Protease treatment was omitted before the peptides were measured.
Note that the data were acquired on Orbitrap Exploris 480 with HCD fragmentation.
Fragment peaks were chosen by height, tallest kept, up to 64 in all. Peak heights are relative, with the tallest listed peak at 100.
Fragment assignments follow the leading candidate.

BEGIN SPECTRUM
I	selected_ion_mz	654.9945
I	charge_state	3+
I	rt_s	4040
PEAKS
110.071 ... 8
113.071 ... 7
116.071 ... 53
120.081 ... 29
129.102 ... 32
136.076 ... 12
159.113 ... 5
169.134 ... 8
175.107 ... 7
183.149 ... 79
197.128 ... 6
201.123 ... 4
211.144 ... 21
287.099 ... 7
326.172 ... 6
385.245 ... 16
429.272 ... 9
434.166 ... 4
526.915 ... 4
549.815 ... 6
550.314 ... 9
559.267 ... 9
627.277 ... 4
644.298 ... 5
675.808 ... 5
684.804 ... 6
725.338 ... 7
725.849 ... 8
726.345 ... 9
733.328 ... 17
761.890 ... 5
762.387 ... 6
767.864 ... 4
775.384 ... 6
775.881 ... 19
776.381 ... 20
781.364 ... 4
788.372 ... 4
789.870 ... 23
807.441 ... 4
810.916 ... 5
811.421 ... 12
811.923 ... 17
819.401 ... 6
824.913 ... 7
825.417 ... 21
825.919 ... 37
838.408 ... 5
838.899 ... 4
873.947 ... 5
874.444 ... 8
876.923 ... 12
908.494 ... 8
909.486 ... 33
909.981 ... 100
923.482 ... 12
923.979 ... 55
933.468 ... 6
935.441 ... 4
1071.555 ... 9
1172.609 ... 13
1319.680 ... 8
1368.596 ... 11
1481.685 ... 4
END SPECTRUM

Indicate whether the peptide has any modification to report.
None.

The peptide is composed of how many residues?
It contains 17 residues.

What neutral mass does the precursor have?
Computed: 1961.962 Da. Method: (m/z − 1.00728) × 3.

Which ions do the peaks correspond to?
175.107 y2; 385.245 y4; 807.441 y7; 908.494 y8; 1071.555 y9; 1172.609 y10; 1319.680 y11; 819.401 y14++; 876.923 y15++; 933.468 y16++; 211.144 b2; 326.172 b3; 644.298 b6; 725.338 b12++; 789.870 b13++; 838.408 b14++; 627.277 b6-NH3; 781.364 b13-NH3++; 183.149 a2; 287.099 internal-DGN; 434.166 internal-DGNF; 110.071 imm H; 120.081 imm F; 136.076 imm Y

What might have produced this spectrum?
PIDGNFFTYTRHEPIGV
Estimated confidence: secure

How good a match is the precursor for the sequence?
The mass error is -1.0 ppm, as the calculated m/z is 654.9951.

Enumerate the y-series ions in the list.
y2, y4, y7, y8, y9, y10, y11, y14, y15 and y16.

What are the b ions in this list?
b2, b3, b6, b12, b13 and b14.

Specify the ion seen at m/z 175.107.
For m/z 175.107, the assignment is y2: the last 2 residues (GV), charge 1+.